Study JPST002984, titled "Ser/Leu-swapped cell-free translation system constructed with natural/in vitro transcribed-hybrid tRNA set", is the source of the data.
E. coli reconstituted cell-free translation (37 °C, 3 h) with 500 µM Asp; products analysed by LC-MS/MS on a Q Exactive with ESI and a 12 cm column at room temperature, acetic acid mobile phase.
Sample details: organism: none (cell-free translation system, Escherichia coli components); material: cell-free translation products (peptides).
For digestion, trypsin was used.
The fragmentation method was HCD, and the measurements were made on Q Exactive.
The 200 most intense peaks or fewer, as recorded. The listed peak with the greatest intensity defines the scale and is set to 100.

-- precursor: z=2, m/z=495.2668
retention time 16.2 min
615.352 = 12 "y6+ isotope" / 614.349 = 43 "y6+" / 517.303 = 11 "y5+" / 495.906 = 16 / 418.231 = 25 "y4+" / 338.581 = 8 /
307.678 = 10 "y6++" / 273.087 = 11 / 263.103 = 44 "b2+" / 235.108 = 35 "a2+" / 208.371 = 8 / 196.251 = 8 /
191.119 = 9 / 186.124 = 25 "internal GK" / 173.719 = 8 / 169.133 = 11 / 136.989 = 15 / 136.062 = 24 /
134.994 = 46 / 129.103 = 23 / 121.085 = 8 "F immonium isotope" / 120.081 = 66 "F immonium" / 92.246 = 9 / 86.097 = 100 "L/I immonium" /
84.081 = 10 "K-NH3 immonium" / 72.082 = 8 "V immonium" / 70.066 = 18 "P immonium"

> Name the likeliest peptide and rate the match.
FDLPVGKDV
P(correct): 0.99

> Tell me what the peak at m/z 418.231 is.
mz=418.231; ion=y4+; description=the last 4 residues (GKDV), charge 1+

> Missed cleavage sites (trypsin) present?
1 found, after K7.

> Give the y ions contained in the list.
y4, y5 and y6.